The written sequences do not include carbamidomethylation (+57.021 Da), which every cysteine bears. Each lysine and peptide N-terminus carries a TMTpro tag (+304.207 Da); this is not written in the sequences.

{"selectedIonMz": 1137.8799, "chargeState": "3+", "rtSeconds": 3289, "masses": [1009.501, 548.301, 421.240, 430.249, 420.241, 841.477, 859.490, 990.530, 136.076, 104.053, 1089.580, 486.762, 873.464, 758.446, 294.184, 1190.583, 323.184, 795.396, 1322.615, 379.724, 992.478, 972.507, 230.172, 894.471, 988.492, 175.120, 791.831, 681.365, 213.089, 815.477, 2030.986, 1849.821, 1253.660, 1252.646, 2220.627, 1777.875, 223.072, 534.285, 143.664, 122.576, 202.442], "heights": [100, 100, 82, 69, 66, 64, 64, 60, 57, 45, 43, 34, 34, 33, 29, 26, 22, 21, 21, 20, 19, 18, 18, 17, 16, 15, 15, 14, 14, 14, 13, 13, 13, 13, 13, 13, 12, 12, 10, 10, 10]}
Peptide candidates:
  DQPLTMVYVPDGGYSYMTTDATEFLHR: highly likely, 90%
Modifications: only the fixed ones; Chemical formula: C146[13C]7H228N34[15N]2O48S2; Monoisotopic mass: 3410.6124 Da; Error: +1.6 ppm; Intensity explained: 50%; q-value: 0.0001; Stretches of unproven order: P3-L4, V7-Y8, V9-M17, A21-H26
Ions assigned:
- 548.301: b2
- 420.241: b1
- 841.477: b5-H2O
- 859.490: b5
- 990.530: b6
- 136.076: immonium Y
- 104.053: immonium M
- 873.464: y7
- 758.446: b4
- 1190.583: y10
- 972.507: b6-H2O
- 988.492: y8
- 175.120: y1
- 213.089: internal PD
- 1253.660: b8 isotope
- 1252.646: b8

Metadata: organism=Mus musculus. Recorded for this sample: material: medial prefrontal cortex. Protease for the digest: trypsin. What were the spectra measured on? Orbitrap Fusion Lumos.